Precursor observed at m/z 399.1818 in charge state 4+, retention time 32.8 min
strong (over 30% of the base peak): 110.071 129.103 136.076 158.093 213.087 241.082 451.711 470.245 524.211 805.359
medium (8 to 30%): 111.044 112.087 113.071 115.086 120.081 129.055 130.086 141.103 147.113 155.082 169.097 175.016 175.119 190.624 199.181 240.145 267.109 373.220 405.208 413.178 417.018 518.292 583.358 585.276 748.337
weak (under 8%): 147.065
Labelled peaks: y_1 (175.119), y_4 (470.245), y_5 (585.276), y_6 (748.337), y_7 (805.359), y_8++ (451.711), b_2 (267.109), b_4 (524.211), y_1-NH3 (158.093), internal-PA-CO (141.103), internal-PG (155.082), internal-PA (169.097), H immonium (110.071), R-NH3 immonium (112.087), Y immonium (136.076)
Candidate peptides: {"HEEQPAPGYDTHGR": "confident"}
Modified residues: none
Monoisotopic mass: 1592.6968 Da
Explained intensity: 51%
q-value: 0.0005
Order not fixed by the main ion series: H1-E2, E3-Q4, P5-A6, T11-G13

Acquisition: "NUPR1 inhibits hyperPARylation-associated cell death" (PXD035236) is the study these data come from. The material is from Homo sapiens. Sample details: strain: MiaPaCa-2; material: cell lysate immunoprecipitate; genotype: GFP-NUPR1 overexpression; treatment: control (complete DMEM); time: 24 h; extract: anti-GFP immunoprecipitation (GFP-Trap). The digestion used trypsin. Instrument: Q Exactive Plus; fragmentation: HCD.